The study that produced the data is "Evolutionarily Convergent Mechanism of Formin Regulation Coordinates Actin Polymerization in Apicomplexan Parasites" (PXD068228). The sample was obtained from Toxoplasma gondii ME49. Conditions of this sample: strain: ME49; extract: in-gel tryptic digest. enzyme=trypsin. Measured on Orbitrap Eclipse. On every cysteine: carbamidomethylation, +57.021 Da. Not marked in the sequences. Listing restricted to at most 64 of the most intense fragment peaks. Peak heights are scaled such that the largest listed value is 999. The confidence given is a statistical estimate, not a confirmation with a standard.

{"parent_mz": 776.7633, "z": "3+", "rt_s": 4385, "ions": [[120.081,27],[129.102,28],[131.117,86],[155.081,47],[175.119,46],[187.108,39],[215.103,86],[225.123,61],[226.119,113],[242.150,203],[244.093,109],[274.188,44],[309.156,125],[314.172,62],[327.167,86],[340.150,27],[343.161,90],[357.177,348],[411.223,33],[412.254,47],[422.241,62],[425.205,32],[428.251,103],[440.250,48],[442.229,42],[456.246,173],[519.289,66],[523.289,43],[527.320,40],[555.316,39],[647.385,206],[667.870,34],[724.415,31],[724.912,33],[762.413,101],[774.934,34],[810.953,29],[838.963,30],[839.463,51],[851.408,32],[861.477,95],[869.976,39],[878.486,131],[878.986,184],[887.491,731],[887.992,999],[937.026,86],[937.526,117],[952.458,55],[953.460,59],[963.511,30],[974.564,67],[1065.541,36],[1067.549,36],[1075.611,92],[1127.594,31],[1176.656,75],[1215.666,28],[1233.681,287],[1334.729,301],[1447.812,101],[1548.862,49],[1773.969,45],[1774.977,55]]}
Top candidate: LQDVVPGATLTGTTLVDKGSVTR [confident, 99%]
PTMs: none | Chemical formula: C100H174N28O35 | Theoretical neutral mass: 2327.2696 Da | Intensity explained: 88% | Backbone bonds with an ion: 17 of 22 | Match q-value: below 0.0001 | Protein match: SAG-related sequence SRS44 (SRS44, S8EZL1) | Position in protein: 447-469 | Protein's organism: Toxoplasma gondii | Neutral mass: 2327.268 Da
Labelled peaks:
y1 175.12
y5 519.29
y6 647.39
y7 762.41
y8 861.48
y9 974.56
y10 1075.61
y11 1176.66
y12 1233.68
y13 1334.73
y13++ 667.87
y14 1447.81
y14++ 724.42
y15 1548.86
y15++ 774.93
y17++ 838.96
y18 1773.97
y18++ 887.49
y19++ 937.03
b2 242.15
b3 357.18
b4 456.25
b5 555.32
y8-H2O++ 422.24
y12-H2O 1215.67
y18-H2O++ 878.49
b2-NH3 225.12
b3-NH3 340.15
a4 428.25
a5 527.32
int PG 155.08
int SV 187.11
int DV 215.10
int PGA 226.12
int QD 244.09
int DVV 314.17
int PGAT 327.17
int QDV 343.16
int DVVP 411.22
int PGATL 440.25
int QDVV 442.23
y14++ iso1 724.91
y17++ iso1 839.46
y18-H2O++ iso1 878.99
y18++ iso1 887.99
y19++ iso1 937.53
y18 iso1 1774.98